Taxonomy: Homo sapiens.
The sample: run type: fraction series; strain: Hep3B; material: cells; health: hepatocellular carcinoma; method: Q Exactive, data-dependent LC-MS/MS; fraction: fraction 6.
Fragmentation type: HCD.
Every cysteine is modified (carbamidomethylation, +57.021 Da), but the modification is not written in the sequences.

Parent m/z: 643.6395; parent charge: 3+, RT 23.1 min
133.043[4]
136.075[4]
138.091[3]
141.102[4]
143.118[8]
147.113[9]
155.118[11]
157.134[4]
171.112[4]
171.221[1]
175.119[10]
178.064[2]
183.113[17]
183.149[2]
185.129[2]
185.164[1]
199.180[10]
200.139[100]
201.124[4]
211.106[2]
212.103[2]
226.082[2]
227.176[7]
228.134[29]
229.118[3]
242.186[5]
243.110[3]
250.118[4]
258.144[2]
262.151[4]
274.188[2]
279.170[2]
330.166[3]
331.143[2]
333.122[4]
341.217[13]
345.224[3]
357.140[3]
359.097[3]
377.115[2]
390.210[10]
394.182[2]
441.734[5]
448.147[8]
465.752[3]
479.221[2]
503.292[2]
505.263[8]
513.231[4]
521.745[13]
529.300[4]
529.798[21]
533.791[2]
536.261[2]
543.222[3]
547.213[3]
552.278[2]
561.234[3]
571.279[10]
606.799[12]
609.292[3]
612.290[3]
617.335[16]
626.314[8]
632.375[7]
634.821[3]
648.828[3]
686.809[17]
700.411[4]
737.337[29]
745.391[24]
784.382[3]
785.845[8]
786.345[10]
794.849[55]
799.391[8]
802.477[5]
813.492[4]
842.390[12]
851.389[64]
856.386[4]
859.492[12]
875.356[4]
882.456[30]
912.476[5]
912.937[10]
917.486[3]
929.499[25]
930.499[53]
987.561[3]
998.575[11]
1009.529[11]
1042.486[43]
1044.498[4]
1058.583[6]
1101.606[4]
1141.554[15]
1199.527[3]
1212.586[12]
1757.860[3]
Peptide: NLLDTCAVCHQNIQSR
Match probability: 99%
Monoisotopic mass: 1927.8993 Da | Precursor error: -1.3 ppm | From protein: Transcription intermediary factor 1-alpha (TRIM24, O15164) | Position in protein: 51-66 | Measured neutral mass: 1927.897 Da
Explained peaks: 133.04 is imm C(cam), 143.12 is AV-CO internal, 171.11 is AV internal, 175.12 is y1, 199.18 is LL-CO internal, 200.14 is a2, 201.12 is LD-CO internal, 211.11 is b2-NH3, 227.18 is LL internal, 228.13 is b2, 229.12 is LD internal, 243.11 is QN internal, 262.15 is y2, 330.17 is LDT internal, 331.14 is CAV internal, 333.12 is TCA internal, 341.22 is b3, 377.12 is DTC internal, 390.21 is y3, 441.73 is y7++, 448.15 is DTCA internal, 503.29 is y4, 513.23 is y8-NH3++, 521.75 is y8++, 571.28 is y9++, 606.80 is y10++, 617.34 is y5, 686.81 is y11++, 737.34 is y12++, 745.39 is y6, 785.85 is y13-H2O++, 786.35 is y13-NH3++, 794.85 is y13++, 842.39 is y14-H2O++, 851.39 is y14++, 882.46 is y7, 1042.49 is y8, 1141.55 is y9, 1212.59 is y10